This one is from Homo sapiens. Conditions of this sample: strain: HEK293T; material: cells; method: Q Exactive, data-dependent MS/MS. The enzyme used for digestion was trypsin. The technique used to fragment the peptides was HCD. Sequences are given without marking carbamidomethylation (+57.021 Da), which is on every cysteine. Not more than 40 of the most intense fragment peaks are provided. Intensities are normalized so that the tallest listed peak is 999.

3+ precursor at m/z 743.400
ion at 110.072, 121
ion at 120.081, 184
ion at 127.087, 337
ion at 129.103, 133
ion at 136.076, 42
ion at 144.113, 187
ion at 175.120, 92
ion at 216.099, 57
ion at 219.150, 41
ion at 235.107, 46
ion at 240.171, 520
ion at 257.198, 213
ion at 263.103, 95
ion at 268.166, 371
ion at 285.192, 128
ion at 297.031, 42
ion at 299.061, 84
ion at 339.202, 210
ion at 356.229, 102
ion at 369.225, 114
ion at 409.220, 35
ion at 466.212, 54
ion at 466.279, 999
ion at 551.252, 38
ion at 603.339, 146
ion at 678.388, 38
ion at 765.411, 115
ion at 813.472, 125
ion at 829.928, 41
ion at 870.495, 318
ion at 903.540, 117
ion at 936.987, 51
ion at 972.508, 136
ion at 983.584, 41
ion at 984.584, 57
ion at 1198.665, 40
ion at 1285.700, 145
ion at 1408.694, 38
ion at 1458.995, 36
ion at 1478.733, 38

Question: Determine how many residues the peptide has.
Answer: Residue count: 21.

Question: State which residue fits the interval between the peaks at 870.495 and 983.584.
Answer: They sit 113.089 apart, and that matches leucine or isoleucine (L/I) (residue mass 113.084).

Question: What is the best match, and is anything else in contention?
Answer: (carb)-KLASQGDSISSQLGPIHPPPR
ID confidence: high, 99%
Other candidates: none found

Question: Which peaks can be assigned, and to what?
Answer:
175.120,y_1
369.225,y_3
466.279,y_4
603.339,y_5
813.472,y_7
870.495,y_8
983.584,y_9
1198.665,y_11
1285.700,y_12
936.987,y_18^2
972.508,y_19^2
285.192,b_2
356.229,b_3
268.166,b_2-NH3
339.202,b_3-NH3
144.113,a_1
257.198,a_2
216.099,internal-SQ
110.072,H immonium

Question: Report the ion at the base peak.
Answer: The peak at m/z 466.279 belongs to y_4, i.e. the last 4 residues (PPPR), charge 1+.

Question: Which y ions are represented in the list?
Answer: y1, y3, y4, y5, y7, y8, y9, y11, y12, y18 and y19.

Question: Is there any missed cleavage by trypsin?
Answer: 1, C-terminal to K1.